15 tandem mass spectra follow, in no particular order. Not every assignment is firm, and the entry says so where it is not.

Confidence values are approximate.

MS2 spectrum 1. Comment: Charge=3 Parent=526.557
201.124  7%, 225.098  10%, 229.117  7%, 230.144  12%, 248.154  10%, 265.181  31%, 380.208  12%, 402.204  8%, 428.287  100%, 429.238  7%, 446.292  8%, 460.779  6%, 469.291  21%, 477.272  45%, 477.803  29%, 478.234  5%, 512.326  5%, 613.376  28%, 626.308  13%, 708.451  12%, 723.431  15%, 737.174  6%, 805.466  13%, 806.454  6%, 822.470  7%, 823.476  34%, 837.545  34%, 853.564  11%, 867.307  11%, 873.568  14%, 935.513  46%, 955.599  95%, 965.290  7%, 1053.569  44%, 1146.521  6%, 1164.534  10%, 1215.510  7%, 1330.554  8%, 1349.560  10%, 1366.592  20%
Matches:
1. LDSHS(ph)DDDTK(+4)DNK(+4)	75%
2. LDS(ph)HSDDDTK(+4)DNK(+4)	20%
Localization is not certain.
What each peak is for the first candidate: 265.181 -> y2+; 380.208 -> y3+; 512.326 -> y4+; 613.376 -> y5+; 229.117 -> b2+; 965.290 -> b8+; 248.154 -> y2-NH3+; 1164.534 -> y10-H3PO4+; 1366.592 -> y12-H3PO4+; 867.307 -> b8-H3PO4+; 1215.510 -> b11-H3PO4+; 201.124 -> a2+

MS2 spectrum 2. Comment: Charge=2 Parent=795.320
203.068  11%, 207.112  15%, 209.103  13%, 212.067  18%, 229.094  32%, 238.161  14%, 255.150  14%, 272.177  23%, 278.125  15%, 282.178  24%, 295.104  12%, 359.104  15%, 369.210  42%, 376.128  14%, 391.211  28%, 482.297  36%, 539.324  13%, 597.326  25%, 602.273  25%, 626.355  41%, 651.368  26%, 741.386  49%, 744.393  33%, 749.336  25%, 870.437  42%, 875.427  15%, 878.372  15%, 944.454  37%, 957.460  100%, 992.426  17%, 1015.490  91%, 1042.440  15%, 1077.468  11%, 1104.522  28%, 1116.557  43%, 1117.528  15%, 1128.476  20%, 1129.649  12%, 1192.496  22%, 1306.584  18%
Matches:
1. NNM(ox)TAS(ph)MFDLSMK(+4)	99%
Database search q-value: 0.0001
What each peak is: 282.178 -> y2+; 369.210 -> y3+; 482.297 -> y4+; 597.326 -> y5+; 744.393 -> y6+; 875.427 -> y7+; 1042.440 -> y8+; 229.094 -> b2+; 376.128 -> b3+; 944.454 -> y8-H3PO4+; 1015.490 -> y9-H3PO4+; 1116.557 -> y10-H3PO4+; 212.067 -> b2-NH3+; 359.104 -> b3-NH3+

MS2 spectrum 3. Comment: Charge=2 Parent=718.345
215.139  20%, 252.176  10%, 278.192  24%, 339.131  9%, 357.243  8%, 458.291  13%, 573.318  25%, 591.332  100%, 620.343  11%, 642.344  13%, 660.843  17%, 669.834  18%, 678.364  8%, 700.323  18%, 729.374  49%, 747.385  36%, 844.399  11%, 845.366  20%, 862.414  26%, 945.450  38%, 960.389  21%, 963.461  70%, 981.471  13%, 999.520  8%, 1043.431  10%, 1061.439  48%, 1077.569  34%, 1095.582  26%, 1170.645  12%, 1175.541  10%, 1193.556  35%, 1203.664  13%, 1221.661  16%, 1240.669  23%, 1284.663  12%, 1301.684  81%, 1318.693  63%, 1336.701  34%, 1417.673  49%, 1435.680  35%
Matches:
1. ELK(+4)TDSS(ph)PNQAR(+6)	85%
2. ELK(+4)TDS(ph)SPNQAR(+6)	10%
Localization is not certain.
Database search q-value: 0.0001
What each peak is for the first candidate: 252.176 -> y2+; 960.389 -> y8+; 1061.439 -> y9+; 1193.556 -> y10+; 591.332 -> b5+; 678.364 -> b6+; 845.366 -> b7+; 862.414 -> y8-H3PO4+; 963.461 -> y9-H3PO4+; 1043.431 -> y9-H2O+; 1095.582 -> y10-H3PO4+; 1175.541 -> y10-H2O+; 357.243 -> b3-H2O+; 458.291 -> b4-H2O+; 573.318 -> b5-H2O+; 747.385 -> b7-H3PO4+; 215.139 -> a2+; 1435.680 -> parent+

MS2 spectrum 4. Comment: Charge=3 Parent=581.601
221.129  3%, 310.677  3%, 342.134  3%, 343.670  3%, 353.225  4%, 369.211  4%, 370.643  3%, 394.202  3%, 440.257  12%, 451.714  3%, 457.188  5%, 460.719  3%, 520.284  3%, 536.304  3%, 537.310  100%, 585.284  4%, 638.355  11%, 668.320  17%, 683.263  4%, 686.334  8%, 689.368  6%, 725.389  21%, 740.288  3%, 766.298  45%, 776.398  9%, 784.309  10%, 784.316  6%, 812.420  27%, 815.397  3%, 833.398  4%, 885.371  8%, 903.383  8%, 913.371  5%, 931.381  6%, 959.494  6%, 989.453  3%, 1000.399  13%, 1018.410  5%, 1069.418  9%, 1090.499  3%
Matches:
1. R(+6)HS(ph)SETFSSTPSATR(+6)	75%
2. R(+6)HSS(ph)ETFSSTPSATR(+6)	25%
Localization is not certain.
What each peak is for the first candidate: 353.225 -> y3+; 440.257 -> y4+; 537.310 -> y5+; 638.355 -> y6+; 725.389 -> y7+; 812.420 -> y8+; 959.494 -> y9+; 683.263 -> b5+; 342.134 -> b5++; 784.309 -> b6+; 931.381 -> b7+; 1018.410 -> b8+; 520.284 -> y5-NH3+; 310.677 -> y6-H2O++; 369.211 -> b3-H3PO4+; 585.284 -> b5-H3PO4+; 686.334 -> b6-H3PO4+; 766.298 -> b6-H2O+; 343.670 -> b6-H3PO4++; 833.398 -> b7-H3PO4+; 913.371 -> b7-H2O+; 457.188 -> b7-H2O++; 1000.399 -> b8-H2O+; 460.719 -> b8-H3PO4++; 903.383 -> a7+

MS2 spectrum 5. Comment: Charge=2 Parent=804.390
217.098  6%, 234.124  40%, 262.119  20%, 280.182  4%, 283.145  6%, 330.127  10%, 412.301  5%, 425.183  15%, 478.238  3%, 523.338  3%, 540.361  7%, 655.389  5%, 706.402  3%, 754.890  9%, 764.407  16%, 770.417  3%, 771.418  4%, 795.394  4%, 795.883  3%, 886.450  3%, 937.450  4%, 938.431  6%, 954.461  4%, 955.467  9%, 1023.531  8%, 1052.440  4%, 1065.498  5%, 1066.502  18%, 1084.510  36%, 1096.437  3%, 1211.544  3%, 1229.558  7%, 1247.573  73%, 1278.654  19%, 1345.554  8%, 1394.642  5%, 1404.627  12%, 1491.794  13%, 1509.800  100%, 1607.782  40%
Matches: no reliable match

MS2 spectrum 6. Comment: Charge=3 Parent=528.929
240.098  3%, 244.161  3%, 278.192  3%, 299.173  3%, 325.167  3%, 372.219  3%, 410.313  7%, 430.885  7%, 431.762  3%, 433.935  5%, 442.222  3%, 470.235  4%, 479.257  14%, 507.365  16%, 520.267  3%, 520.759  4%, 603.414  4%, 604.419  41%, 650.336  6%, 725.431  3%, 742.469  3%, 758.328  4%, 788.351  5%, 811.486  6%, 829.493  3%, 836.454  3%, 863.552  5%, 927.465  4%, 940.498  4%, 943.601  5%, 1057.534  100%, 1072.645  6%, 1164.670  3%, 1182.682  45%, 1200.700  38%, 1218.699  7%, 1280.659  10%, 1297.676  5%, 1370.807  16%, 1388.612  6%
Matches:
1. AVQEK(+4)S(ph)SS(ph)PPPR(+6)K(+4)	40%
2. AVQEK(+4)SS(ph)S(ph)PPPR(+6)K(+4)	35%
3. AVQEK(+4)S(ph)S(ph)SPPPR(+6)K(+4)	5%
4. other	20%
Localization is not certain.
What each peak is for the first candidate: 410.313 -> y3+; 507.365 -> y4+; 604.419 -> y5+; 299.173 -> b3+; 927.465 -> y8-H3PO4+

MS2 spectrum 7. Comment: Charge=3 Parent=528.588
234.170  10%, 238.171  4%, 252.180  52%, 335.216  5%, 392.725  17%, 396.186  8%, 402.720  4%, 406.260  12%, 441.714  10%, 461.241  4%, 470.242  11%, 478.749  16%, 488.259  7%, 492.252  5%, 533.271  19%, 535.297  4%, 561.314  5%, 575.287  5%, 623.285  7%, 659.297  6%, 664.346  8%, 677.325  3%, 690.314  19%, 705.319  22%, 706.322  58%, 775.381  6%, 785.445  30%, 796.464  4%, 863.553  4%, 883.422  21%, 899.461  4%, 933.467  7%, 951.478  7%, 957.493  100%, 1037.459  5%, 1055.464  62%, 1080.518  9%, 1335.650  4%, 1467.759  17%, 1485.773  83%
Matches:
1. AR(+6)EET(ph)DK(+4)EEPASK(+4)	90%
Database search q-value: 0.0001
What each peak is: 238.171 -> y2+; 406.260 -> y4+; 535.297 -> y5+; 664.346 -> y6+; 796.464 -> y7+; 234.170 -> b2+; 492.252 -> b4+; 575.287 -> b5-H3PO4+; 690.314 -> b6-H3PO4+; 951.478 -> b8-H3PO4+; 1080.518 -> b9-H3PO4+; 1335.650 -> b12-H3PO4+; 335.216 -> a3+

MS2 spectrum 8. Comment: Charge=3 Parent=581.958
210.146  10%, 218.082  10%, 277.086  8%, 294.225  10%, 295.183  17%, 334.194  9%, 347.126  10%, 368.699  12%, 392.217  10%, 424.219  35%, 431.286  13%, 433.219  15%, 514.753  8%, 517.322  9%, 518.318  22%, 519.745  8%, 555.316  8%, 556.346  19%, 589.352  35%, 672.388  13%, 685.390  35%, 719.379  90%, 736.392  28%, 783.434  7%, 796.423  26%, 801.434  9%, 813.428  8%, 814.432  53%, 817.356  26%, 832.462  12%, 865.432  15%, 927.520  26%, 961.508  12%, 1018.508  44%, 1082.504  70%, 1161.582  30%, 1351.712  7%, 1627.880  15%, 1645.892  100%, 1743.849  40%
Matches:
1. R(+6)LAS(ph)TSDIEEK(+4)ENR(+6)	45%
2. R(+6)LASTS(ph)DIEEK(+4)ENR(+6)	30%
3. R(+6)LAST(ph)SDIEEK(+4)ENR(+6)	25%
Localization is not certain.
What each peak is for the first candidate: 295.183 -> y2+; 556.346 -> y4+; 685.390 -> y5+; 814.432 -> y6+; 927.520 -> y7+; 817.356 -> b7+; 334.194 -> y5-H2O++; 796.423 -> y6-H2O+; 517.322 -> b5-H3PO4+; 719.379 -> b7-H3PO4+; 832.462 -> b8-H3PO4+; 961.508 -> b9-H3PO4+; 1351.712 -> b12-H3PO4+

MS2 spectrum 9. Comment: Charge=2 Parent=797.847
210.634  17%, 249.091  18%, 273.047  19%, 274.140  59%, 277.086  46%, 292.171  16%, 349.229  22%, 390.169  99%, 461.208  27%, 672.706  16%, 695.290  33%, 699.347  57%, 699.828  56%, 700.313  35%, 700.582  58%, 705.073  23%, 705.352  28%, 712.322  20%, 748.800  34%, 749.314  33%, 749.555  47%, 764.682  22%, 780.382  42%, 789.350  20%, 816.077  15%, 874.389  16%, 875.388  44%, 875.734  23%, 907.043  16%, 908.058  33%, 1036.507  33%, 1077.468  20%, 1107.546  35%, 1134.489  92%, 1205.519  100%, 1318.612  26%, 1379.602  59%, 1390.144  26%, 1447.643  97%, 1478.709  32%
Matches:
1. M(ox)ELAGSNTTASS(ph)PAR(+6)	50%
2. M(ox)ELAGSNTTAS(ph)SPAR(+6)	15%
3. M(ox)ELAGSNTT(ph)ASSPAR(+6)	15%
4. M(ox)ELAGSNT(ph)TASSPAR(+6)	10%
Localization is not certain.
What each peak is for the first candidate: 349.229 -> y3+; 1077.468 -> y10+; 1134.489 -> y11+; 1205.519 -> y12+; 1318.612 -> y13+; 1447.643 -> y14+; 277.086 -> b2+; 390.169 -> b3+; 461.208 -> b4+; 1036.507 -> y11-H3PO4+; 1107.546 -> y12-H3PO4+; 249.091 -> a2+; 274.140 -> TTA internal

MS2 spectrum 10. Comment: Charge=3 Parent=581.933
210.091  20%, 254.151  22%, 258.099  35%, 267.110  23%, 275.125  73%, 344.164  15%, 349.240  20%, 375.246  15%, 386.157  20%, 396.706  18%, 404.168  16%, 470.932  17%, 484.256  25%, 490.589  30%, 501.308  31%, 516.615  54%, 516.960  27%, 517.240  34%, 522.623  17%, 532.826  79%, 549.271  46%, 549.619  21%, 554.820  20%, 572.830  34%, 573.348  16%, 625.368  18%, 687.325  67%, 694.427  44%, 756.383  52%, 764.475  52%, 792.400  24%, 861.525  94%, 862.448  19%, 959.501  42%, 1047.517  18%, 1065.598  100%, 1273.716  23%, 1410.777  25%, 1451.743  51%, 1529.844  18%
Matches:
1. HHESIT(ph)PPSR(+6)S(ph)PTK(+4)	55%
2. HHES(ph)ITPPSR(+6)S(ph)PTK(+4)	20%
3. HHESIT(ph)PPS(ph)R(+6)SPTK(+4)	5%
4. other	20%
Localization is not certain.
What each peak is for the first candidate: 349.240 -> y3+; 862.448 -> y7+; 959.501 -> y8+; 275.125 -> b2+; 404.168 -> b3+; 764.475 -> y7-H3PO4+; 861.525 -> y8-H3PO4+; 386.157 -> b3-H2O+; 687.325 -> b6-H3PO4+; 344.164 -> b6-H3PO4++

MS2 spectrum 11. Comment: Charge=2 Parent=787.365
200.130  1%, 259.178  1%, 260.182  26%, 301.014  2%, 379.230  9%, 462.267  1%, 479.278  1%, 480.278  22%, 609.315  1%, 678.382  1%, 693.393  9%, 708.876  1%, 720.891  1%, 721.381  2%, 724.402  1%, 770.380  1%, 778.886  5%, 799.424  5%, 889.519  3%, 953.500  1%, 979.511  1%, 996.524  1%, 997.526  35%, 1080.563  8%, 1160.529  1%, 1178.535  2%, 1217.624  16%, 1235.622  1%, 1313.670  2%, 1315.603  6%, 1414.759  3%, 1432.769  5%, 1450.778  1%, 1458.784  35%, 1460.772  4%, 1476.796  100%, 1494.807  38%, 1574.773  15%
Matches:
1. SAQGSSS(ph)PVPSMVQK(+4)	30%
2. SAQGSS(ph)SPVPSMVQK(+4)	10%
3. other	60%
Localization is not certain.
What each peak is for the first candidate: 693.393 -> y6+; 889.519 -> y8+

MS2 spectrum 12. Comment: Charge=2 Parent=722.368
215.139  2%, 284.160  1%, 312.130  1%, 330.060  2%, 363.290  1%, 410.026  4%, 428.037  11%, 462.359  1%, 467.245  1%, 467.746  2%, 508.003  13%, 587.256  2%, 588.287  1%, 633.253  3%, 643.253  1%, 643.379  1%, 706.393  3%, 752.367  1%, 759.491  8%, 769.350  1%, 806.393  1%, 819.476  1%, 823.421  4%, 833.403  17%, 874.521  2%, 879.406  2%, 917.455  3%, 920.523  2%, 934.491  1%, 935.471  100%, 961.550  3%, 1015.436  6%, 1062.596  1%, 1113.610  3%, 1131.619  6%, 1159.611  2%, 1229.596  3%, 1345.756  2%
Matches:
1. TIS(ph)TSDPAEVLVK(+4)	90%
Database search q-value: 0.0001
What each peak is: 363.290 -> y3+; 462.359 -> y4+; 759.491 -> y7+; 874.521 -> y8+; 961.550 -> y9+; 1062.596 -> y10+; 1229.596 -> y11+; 215.139 -> b2+; 1131.619 -> y11-H3PO4+; 284.160 -> b3-H3PO4+

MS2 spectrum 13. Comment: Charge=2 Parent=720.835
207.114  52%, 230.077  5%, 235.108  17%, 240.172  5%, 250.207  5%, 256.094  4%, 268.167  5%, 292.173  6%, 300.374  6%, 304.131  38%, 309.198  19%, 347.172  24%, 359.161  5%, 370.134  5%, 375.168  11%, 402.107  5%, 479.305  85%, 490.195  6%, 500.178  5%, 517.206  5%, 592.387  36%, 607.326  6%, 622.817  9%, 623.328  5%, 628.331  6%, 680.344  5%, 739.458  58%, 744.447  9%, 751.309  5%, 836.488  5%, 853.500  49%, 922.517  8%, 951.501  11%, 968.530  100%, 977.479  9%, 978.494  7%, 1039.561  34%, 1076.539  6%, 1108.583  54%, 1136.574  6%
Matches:
1. SFS(ph)ADNFIGIQR(+6)	99%
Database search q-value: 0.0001
What each peak is: 309.198 -> y2+; 479.305 -> y4+; 592.387 -> y5+; 739.458 -> y6+; 853.500 -> y7+; 968.530 -> y8+; 1039.561 -> y9+; 235.108 -> b2+; 402.107 -> b3+; 292.173 -> y2-NH3+; 951.501 -> y8-NH3+; 1108.583 -> y10-H3PO4+; 628.331 -> y11-H3PO4++; 304.131 -> b3-H3PO4+; 375.168 -> b4-H3PO4+; 490.195 -> b5-H3PO4+; 751.309 -> b7-H3PO4+; 207.114 -> a2+; 230.077 -> DN internal

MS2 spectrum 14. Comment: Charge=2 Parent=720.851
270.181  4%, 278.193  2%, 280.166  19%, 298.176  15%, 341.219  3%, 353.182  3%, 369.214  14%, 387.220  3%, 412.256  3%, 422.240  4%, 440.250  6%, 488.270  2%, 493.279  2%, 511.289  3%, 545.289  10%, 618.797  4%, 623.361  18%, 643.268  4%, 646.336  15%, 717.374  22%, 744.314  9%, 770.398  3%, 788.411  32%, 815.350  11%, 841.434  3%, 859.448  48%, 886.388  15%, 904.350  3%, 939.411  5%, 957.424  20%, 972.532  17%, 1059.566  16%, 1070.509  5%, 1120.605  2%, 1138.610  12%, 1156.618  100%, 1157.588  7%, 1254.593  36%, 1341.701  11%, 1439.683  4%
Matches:
1. SVPSIAAATGTHS(ph)R(+6)	80%
2. SVPSIAAATGT(ph)HSR(+6)	15%
Localization is not certain.
What each peak is for the first candidate: 643.268 -> y5+; 744.314 -> y6+; 815.350 -> y7+; 886.388 -> y8+; 957.424 -> y9+; 1070.509 -> y10+; 1254.593 -> y12+; 387.220 -> y3-H3PO4+; 488.270 -> y4-H3PO4+; 545.289 -> y5-H3PO4+; 646.336 -> y6-H3PO4+; 717.374 -> y7-H3PO4+; 788.411 -> y8-H3PO4+; 859.448 -> y9-H3PO4+; 939.411 -> y9-H2O+; 972.532 -> y10-H3PO4+; 1059.566 -> y11-H3PO4+; 1156.618 -> y12-H3PO4+; 618.797 -> y12-H2O++; 353.182 -> b4-H2O+; 280.166 -> PSI-H2O internal; 298.176 -> PSI internal; 369.214 -> PSIA internal; 440.250 -> PSIAA internal; 511.289 -> PSIAAA internal

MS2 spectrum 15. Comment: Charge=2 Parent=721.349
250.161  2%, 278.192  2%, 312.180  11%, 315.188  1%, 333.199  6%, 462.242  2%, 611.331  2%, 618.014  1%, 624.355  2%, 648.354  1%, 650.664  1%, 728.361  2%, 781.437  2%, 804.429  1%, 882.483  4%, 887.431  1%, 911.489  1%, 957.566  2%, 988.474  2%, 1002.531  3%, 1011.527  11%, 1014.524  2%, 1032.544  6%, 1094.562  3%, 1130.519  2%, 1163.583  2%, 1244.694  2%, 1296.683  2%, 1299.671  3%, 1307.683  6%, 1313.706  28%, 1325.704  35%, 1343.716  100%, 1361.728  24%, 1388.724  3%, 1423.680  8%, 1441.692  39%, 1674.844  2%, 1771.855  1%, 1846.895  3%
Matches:
1. R(+6)ST(ph)ETGIAVEMR(+6)	50%
2. R(+6)ST(ph)ETGLAVEMR(+6)	50%
These differ only by I and L, which have the same mass.
What each peak is for the first candidate: 312.180 -> y2+; 611.331 -> y5+; 781.437 -> y7+; 882.483 -> y8+; 1011.527 -> y9+; 250.161 -> b2+; 1130.519 -> b10+; 1094.562 -> y10-H3PO4+; 333.199 -> b3-H3PO4+; 462.242 -> b4-H3PO4+; 804.429 -> b8-H3PO4+; 1032.544 -> b10-H3PO4+; 1163.583 -> b11-H3PO4+; 1441.692 -> parent+

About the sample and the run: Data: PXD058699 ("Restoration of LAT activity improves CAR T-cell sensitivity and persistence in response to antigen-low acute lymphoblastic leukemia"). The sample originates from Homo sapiens. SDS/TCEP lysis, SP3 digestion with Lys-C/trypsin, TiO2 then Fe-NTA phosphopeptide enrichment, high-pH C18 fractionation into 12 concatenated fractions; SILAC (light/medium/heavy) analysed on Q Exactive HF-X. The sample was digested using trypsin. Source instrument: Q Exactive HF-X. Fragments with a clear isotope pattern were recalculated as singly charged ions.